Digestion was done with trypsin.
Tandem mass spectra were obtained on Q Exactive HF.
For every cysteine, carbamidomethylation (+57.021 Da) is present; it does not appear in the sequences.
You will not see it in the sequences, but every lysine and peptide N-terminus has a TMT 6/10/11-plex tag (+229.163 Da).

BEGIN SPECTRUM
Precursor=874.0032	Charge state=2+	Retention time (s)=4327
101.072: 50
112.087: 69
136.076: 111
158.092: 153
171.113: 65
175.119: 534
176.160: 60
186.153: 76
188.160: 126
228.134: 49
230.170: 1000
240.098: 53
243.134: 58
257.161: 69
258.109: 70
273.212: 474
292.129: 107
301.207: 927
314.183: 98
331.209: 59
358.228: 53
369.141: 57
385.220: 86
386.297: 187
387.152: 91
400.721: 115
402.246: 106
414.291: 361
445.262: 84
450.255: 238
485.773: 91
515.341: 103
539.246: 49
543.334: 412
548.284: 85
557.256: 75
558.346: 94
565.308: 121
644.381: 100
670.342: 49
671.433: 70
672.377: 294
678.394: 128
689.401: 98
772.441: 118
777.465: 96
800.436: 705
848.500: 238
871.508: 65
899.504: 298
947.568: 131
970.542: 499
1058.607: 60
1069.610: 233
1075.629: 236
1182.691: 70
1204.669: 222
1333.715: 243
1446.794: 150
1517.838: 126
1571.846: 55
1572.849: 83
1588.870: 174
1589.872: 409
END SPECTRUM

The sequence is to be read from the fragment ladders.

Precursor (2+) at m/z 874.0032: neutral mass 1745.992 Da.

y fragments, read from the C-terminus, starting with one water and one proton (19.018):
y1 175.119: +156.101 = R
y 331.209: +156.090 = a gap that may be R, or G + V (this step gives no order)
y 402.246: +71.037 = A
y 565.308: +163.062 = Y
y 678.394: +113.086 = L/I
y 777.465: +99.071 = V
y 848.500: +71.035 = A
y 947.568: +99.068 = V
y 1075.629: +128.061 = Q
y 1204.669: +129.040 = E
y 1333.715: +129.046 = E
y 1446.794: +113.079 = L/I
From the final y ion to the full peptide (MH+): 300.21 = A with the terminal +229.16

b-ion ladder, read starting at the N-terminus, from a single proton (1.007):
b1 301.207: +300.200 = A with the terminal +229.16
b2 414.291: +113.084 = L/I
b3 543.334: +129.043 = E
b4 672.377: +129.043 = E
b5 800.436: +128.059 = Q
b6 899.504: +99.068 = V
b7 970.542: +71.038 = A
b8 1069.610: +99.068 = V
b9 1182.691: +113.081 = L/I

These singly charged ions give only part of the sequence: ALEEQVAVLYA[gap 156.090]R. Leu and Ile weigh the same, so both are written L.

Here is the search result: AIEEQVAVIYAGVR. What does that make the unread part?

Gap 156.090 -> GV (156.090)
The peptide's calculated mass is 1745.988 Da.

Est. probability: 99%
Assignments: 101.072 -> Imm-Q | 112.087 -> Imm-R-NH3 | 136.076 -> Imm-Y | 158.092 -> y1-NH3+ | 171.113 -> internal VA | 175.119 -> y1+ | 228.134 -> internal QV | 230.170 -> intact tag | 240.098 -> internal EQ-H2O | 243.134 -> internal IE | 257.161 -> y2-NH3+ | 258.109 -> internal EQ | 273.212 -> a1+ | 292.129 -> internal YAG | 301.207 -> b1+ | 314.183 -> y3-NH3+ | 331.209 -> y3+ | 369.141 -> internal EEQ-H2O | 385.220 -> y4-NH3+ | 386.297 -> a2+ | 387.152 -> internal EEQ | 402.246 -> y4+ | 414.291 -> b2+ | 515.341 -> a3+ | 543.334 -> b3+ | 548.284 -> y5-NH3+ | 565.308 -> y5+ | 644.381 -> a4+ | 672.377 -> b4+ | 678.394 -> y6+ | 772.441 -> a5+ | 777.465 -> y7+ | 800.436 -> b5+ | 848.500 -> y8+ | 871.508 -> a6+ | 899.504 -> b6+ | 947.568 -> y9+ | 970.542 -> b7+ | 1058.607 -> y10-NH3+ | 1069.610 -> b8+ | 1075.629 -> y10+ | 1182.691 -> b9+ | 1204.669 -> y11+ | 1333.715 -> y12+ | 1446.794 -> y13+